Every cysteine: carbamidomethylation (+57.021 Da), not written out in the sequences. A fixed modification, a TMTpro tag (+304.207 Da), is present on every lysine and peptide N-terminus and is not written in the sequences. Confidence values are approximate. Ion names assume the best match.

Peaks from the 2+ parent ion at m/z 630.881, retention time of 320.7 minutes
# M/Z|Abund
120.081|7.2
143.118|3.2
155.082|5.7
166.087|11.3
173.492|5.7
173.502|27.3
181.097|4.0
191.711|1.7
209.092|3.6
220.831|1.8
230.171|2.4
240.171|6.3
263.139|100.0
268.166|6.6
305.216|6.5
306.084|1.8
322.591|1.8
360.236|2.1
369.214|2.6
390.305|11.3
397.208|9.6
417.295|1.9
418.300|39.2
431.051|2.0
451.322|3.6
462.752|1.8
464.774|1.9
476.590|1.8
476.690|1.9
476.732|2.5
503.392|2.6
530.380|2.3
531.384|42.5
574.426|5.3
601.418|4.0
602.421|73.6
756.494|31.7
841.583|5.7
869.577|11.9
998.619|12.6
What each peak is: immonium F = 120.081, PG internal = 155.082, y1+ = 166.087, y2+ = 263.139, PGI internal = 268.166, cleaved tag = 305.216, a1+ = 390.305, PGIE internal = 397.208, b1+ = 418.300, a2+ = 503.392, b2+ = 531.384, a3+ = 574.426, b3+ = 602.421, b5+ = 756.494, a6+ = 841.583, b6+ = 869.577, b7+ = 998.619
Candidates:
- ILAPGIEPF (prob. 0.99)
Mods: only the fixed ones | Calculated mass: 1259.7450 Da | Share of listed intensity explained: 81% | Bond coverage: 7 of 8 | Protein match: Clustered mitochondria protein homolog (Cluh, Q5SW19) | Measured neutral mass: 1259.747 Da | Order taken from the database: P4-G5

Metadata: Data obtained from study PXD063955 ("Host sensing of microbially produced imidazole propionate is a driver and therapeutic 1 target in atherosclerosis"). The sample is from Mus musculus. Proteins were cut into peptides with trypsin. Instrument used: Orbitrap Fusion. Fragmentation used: HCD.